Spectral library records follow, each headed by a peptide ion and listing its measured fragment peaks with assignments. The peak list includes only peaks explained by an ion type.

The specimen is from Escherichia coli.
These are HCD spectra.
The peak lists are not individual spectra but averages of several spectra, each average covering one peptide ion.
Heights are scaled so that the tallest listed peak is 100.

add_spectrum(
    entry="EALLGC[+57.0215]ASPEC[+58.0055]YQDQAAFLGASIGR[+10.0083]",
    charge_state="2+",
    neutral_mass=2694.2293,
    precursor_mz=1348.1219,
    mz=[101.071, 102.055, 120.080, 133.043, 136.075, 173.092, 183.076, 185.127, 199.107, 199.180, 201.086, 218.059, 227.102, 227.174, 232.074, 242.148, 289.095, 296.159, 314.170, 319.106, 331.142, 355.232, 409.243, 442.263, 466.264, 513.300, 570.321, 683.405, 830.473, 901.510, 972.548, 1083.585, 1100.602, 1215.633, 1343.688, 1506.754],
    intensity=[14, 10, 22, 24, 21, 27, 18, 45, 10, 10, 94, 22, 29, 10, 10, 41, 13, 20, 52, 12, 17, 16, 15, 41, 17, 21, 100, 58, 51, 47, 33, 10, 42, 19, 14, 9],
    label=["immonium Q", "a1", "immonium F", "immonium C(cam)", "immonium Y", "a2", "b2-H2O", "y1", "int(PE-CO)", "int(LL-CO)", "b2", "int(GC[+57.0215])", "int(PE)", "int(LL)", "int(C[+57.0215]A)", "y2", "int(GC[+57.0215]A)", "b3-H2O", "b3", "int(C[+57.0215]AS)", "int(LGC[+57.0215])", "y3", "b4-H2O", "y4", "b5-H2O", "y5", "y6", "y7", "y8", "y9", "y10", "y11-NH3", "y11", "y12", "y13", "y14"]
)
P(correct): 0.99

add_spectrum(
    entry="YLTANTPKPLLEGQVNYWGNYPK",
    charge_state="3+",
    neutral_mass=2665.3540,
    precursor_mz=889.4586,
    mz=[129.103, 136.076, 147.113, 159.092, 244.165, 324.228, 407.224, 453.271, 578.302, 638.352, 764.375, 927.441, 1041.476, 1140.547, 1268.608, 1308.599, 1325.630, 1454.673, 1567.746],
    intensity=[28, 22, 26, 12, 100, 70, 21, 49, 55, 25, 53, 27, 74, 55, 16, 13, 66, 51, 32],
    label=["y1-H2O", "immonium Y", "y1", "immonium W", "y2", "int(PLL)", "y3", "int(PLLE)", "y5", "int(PLLEGQ)", "y6", "y7", "y8", "y9", "y10", "y11-NH3", "y11", "y12", "y13"]
)
P(correct): 0.99